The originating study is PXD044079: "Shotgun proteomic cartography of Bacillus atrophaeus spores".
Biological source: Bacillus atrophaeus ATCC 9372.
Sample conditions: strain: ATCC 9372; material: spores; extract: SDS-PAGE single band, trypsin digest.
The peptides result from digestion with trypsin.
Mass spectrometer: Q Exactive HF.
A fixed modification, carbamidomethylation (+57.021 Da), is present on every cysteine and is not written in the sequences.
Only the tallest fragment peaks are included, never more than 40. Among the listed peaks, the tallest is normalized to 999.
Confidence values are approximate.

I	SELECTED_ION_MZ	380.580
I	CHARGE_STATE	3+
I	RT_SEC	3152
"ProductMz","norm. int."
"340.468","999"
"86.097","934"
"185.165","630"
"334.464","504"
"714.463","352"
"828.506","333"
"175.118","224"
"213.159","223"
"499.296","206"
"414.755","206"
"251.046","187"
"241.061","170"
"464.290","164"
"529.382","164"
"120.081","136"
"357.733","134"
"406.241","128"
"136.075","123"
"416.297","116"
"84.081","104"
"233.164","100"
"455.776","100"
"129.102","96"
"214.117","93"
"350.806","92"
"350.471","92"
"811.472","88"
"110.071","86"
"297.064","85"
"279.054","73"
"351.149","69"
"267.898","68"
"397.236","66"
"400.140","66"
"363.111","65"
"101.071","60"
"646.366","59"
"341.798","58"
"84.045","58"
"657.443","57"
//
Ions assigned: 175.12: y1 +R | 416.30: y3 +LK | 529.38: y4 +L | 657.44: y5 +Q | 714.46: y6 +G | 357.73: y6^2 | 828.51: y7 +N | 414.76: y7^2 | 464.29: y8^2 +V | 213.16: b2 +VL | 811.47: y7-17 | 406.24: y7-17^2 | 455.78: y8-17^2 | 185.17: a2 | 214.12: internal-VN | 84.05: immonium Q-17 | 84.08: immonium K-17 | 86.10: immonium L/I | 101.07: immonium Q
Peptide: VLVNGQLLKR
Match confidence: 99%
Intensity explained: 55%; Bond coverage: 7 of 9; Protein: D-alanine aminotransferase (BATR1942_02460, A0ABN3Z7J8); Taxon: Bacillus atrophaeus; Observed mass: 1138.718 Da; Stretches of unproven order: V1-L2, L8-K9